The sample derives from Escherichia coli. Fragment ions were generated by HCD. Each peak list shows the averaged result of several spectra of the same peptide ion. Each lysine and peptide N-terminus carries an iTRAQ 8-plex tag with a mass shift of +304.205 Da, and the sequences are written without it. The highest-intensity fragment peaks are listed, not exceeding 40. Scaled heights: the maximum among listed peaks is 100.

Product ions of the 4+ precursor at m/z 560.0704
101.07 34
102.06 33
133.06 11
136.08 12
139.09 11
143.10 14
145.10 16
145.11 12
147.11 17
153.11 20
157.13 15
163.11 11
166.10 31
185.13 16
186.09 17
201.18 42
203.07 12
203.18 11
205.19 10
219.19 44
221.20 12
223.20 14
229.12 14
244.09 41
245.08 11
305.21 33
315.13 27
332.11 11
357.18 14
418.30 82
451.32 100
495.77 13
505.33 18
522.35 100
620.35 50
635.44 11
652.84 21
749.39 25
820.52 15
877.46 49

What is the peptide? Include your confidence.
ISDEQLDQAIANIAK [0.99]

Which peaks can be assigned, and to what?
* 451.32 = y1+ +K
* 522.35 = y2+ +A
* 635.44 = y3+ +I
* 820.52 = y5+ +AN
* 418.30 = b1+ +I
* 505.33 = b2+ +S
* 620.35 = b3+ +D
* 877.46 = b5+ +EQ
* 157.13 = int. AI-CO
* 185.13 = int. AI
* 186.09 = int. AN
* 203.07 = int. SD
* 229.12 = int. LD
* 244.09 = int. DQ
* 245.08 = int. DE
* 315.13 = int. DQA
* 332.11 = int. SDE
* 357.18 = int. QLD
* 101.07 = Imm-Q
* 102.06 = Imm-E
* 305.21 = cleaved tag

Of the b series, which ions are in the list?
b1, b2, b3 and b5.

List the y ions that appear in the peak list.
y1, y2, y3 and y5.

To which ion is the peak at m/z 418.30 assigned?
The peak at m/z 418.30 belongs to b1+, i.e. the first residue (I), charge 1+.